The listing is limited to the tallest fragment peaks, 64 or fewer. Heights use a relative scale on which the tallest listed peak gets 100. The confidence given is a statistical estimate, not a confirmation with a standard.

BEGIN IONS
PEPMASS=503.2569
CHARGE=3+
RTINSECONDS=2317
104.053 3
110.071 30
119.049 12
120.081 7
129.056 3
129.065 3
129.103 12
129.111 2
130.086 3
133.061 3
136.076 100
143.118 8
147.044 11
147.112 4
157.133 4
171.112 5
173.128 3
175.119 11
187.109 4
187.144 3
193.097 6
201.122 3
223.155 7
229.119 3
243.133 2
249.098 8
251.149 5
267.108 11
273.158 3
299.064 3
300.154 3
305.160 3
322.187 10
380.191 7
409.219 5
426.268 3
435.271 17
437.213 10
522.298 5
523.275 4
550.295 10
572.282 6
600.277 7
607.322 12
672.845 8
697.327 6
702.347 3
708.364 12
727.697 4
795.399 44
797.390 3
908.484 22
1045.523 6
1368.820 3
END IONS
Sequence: YGIEHISTGDLFR, confident
Mods: none
Molecular formula: C68H102N18O21
Theoretical neutral mass: 1506.7467 Da
Mass error: +1.4 ppm
Backbone bonds with an ion: 10 of 12
From protein: Adenylate kinase (adk, E6MHK5)
Protein positions: 32-44
Neutral mass: 1506.749 Da
Order not fixed by the main ion series: G2-E4
Annotated peaks: 110.071 -> H immonium, 120.081 -> F immonium, 136.076 -> Y immonium, 143.118 -> internal GI-CO, 171.112 -> internal GI, 173.128 -> internal IS-CO, 175.119 -> y1, 193.097 -> a2, 201.122 -> internal IS, 223.155 -> internal HI-CO, 229.119 -> internal DL, 243.133 -> internal IE, 249.098 -> internal EH-H2O, 251.149 -> internal HI, 267.108 -> internal EH, 300.154 -> internal GIE, 305.160 -> y2-NH3, 322.187 -> y2, 380.191 -> internal IEH, 435.271 -> y3, 437.213 -> internal GIEH, 523.275 -> y9++, 550.295 -> y4, 572.282 -> a5, 600.277 -> b5, 607.322 -> y5, 672.845 -> y12++, 708.364 -> y6, 795.399 -> y7, 908.484 -> y8

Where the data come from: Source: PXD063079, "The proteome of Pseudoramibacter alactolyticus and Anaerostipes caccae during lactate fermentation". Species listed for the study: Anaerostipes caccae and Pseudoramibacter alactolyticus. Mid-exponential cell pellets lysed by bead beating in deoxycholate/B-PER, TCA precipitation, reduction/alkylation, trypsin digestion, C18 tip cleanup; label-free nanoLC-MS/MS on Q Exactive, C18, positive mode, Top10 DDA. Conditions of this sample: material: cells; time: mid-exponential phase. The protein sample was treated with trypsin for digestion. Run on Q Exactive, fragmented with HCD.